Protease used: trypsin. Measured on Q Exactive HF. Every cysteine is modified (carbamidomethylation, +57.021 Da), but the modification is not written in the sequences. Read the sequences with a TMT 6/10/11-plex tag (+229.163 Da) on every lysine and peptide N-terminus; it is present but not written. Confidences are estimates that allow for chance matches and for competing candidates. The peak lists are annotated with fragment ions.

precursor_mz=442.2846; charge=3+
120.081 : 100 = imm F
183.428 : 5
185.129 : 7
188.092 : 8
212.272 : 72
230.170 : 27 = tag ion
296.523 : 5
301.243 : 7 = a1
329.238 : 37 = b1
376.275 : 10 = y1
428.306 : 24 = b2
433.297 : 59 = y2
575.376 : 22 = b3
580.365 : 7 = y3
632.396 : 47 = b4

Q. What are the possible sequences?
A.
  VVFGLFGK (prob. 99%)

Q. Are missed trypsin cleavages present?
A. The peptide contains none.

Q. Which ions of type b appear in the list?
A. b1, b2, b3 and b4.

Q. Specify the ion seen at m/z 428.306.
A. The ion b2 gives the peak at m/z 428.306; it corresponds to the first 2 residues (VV), charge 1+.

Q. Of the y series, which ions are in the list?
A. y1, y2 and y3.